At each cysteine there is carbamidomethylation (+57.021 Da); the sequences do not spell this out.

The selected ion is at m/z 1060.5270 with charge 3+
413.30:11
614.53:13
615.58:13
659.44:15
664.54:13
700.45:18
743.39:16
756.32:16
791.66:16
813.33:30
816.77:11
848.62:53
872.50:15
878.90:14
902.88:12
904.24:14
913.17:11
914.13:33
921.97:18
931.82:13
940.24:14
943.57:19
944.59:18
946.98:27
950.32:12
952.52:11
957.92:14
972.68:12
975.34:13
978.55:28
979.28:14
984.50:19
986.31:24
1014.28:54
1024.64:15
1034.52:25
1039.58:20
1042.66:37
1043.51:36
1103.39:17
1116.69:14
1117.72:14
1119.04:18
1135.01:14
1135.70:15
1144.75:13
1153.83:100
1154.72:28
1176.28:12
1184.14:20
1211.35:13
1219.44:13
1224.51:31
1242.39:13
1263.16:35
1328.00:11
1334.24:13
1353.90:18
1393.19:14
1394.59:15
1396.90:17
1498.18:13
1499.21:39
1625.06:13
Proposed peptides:
#1 DMVQNHMLQMVALLAMEAPISLNSEDIR[Label:13C(6)15N(4)] 0.90
Mods: a heavy SILAC label on R28; Mass error: +2.2 ppm; Share of listed intensity explained: 41%; Backbone bonds with an ion: 9 of 27; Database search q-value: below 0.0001; Order not fixed by the main ion series: D1-V11, A12-L14, P19-I20, S21-L22, N23-E25, D26-R28
Matched peaks: 413.30 = y3, 664.54 = b11^2, 743.39 = y6, 813.33 = b14^2, 848.62 = b15^2, 914.13 = b16^2, 943.57 = y8, 952.52 = b8-17, 978.55 = b17^2, 1014.28 = b18^2, 1039.58 = y9-17, 1119.04 = b20^2, 1135.70 = y10-18, 1153.83 = y10, 1154.72 = y10 isotope, 1219.44 = b22^2 or y22-18^2, 1224.51 = y11, 1353.90 = y12 or y24^2, 1625.06 = b14

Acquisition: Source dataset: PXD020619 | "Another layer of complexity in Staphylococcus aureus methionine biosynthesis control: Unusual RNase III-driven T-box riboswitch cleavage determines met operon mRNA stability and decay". Organism: Staphylococcus aureus subsp. aureus str. Newman. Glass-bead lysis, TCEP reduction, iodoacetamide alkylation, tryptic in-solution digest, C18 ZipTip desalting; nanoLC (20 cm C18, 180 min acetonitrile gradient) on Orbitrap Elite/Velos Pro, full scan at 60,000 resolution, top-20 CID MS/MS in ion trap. Digestion: trypsin. Which fragmentation method? CID. Low-resolution MS/MS; allow 0.5 m/z on fragment masses.